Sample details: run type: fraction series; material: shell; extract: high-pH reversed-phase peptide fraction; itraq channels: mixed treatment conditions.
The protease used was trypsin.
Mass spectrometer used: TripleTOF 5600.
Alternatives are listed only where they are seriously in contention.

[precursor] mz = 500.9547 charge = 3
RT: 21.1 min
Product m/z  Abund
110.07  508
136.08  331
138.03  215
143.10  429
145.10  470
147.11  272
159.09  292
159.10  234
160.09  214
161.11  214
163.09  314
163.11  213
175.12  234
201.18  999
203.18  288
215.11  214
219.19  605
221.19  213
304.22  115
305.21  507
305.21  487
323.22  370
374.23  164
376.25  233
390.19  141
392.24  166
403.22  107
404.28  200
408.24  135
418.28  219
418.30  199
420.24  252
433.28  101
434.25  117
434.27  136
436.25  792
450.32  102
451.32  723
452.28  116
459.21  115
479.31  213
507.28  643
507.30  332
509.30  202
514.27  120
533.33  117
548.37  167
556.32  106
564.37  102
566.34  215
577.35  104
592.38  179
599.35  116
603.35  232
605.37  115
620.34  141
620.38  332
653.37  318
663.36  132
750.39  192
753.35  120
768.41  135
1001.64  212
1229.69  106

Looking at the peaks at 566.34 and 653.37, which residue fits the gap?
Gap: 87.03 | Match: serine (S) | Residue mass: 87.03

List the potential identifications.
(+304.21)-MAIIDSDK(+304.21) (99%)

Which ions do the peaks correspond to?
ion	m/z
whole tag	305.21
b1	436.25
y1	451.32
b2	507.30
y2	566.34
a3	592.38
b3	620.38
y3	653.37
y4-H2O	750.39
y4	768.41